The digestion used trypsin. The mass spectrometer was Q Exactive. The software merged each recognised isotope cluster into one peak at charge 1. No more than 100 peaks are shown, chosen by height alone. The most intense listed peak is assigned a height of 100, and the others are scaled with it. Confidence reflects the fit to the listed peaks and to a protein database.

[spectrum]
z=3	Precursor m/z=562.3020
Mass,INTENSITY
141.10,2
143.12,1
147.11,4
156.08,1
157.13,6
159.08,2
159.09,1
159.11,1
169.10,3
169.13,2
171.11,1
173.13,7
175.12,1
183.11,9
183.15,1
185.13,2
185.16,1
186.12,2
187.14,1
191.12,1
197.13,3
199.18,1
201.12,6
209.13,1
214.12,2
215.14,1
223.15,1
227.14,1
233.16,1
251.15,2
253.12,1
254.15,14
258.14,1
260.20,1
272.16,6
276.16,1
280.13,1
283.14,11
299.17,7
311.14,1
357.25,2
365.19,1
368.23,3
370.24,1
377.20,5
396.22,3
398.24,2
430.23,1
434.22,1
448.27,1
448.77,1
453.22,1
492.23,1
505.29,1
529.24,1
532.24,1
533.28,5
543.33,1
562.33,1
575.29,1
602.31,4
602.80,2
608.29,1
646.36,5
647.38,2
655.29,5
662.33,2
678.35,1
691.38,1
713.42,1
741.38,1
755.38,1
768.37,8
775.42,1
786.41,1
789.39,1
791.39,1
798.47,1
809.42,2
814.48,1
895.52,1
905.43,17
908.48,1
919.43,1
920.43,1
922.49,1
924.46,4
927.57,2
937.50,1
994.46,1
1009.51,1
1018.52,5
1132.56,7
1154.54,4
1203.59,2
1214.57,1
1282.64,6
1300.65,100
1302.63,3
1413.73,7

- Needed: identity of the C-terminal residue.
  Lysine (K).

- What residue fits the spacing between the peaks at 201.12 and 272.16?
  The observed gap, 71.04, agrees with the residue mass of alanine (A), 71.04.

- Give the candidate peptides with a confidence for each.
  #1 ISAIPANIHIYDTEK (0.99)

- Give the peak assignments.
  PA-CO internal at 141.10, y1 at 147.11, AI-CO internal at 157.13, SA internal at 159.08, PA internal at 169.10, a2 at 173.13, b2-H2O at 183.11, AI internal at 185.13, b2 at 201.12, IH-CO internal at 223.15, IH internal at 251.15, b3-H2O at 254.15, y2-H2O at 258.14, b3 at 272.16, y2 at 276.16, PAN internal at 283.14, ANI internal at 299.17, NIH internal at 365.19, y3 at 377.20, IPAN internal at 396.22, y7²⁺ at 453.22, y4 at 492.23, HIYD internal at 529.24, PANIH internal at 533.28, y10²⁺ at 602.31, PANIHI internal at 646.36, y5 at 655.29, y6 at 768.37, y14²⁺ at 786.41, y7 at 905.43, y8 at 1018.52, y9 at 1132.56, y10 at 1203.59, y11-H2O at 1282.64, y11 at 1300.65, y12 at 1413.73

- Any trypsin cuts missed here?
  It has none.

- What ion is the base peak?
  The signal at m/z 1300.65 is annotated y11: the last 11 residues (PANIHIYDTEK), charge 1+.

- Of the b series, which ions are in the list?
  b2 and b3.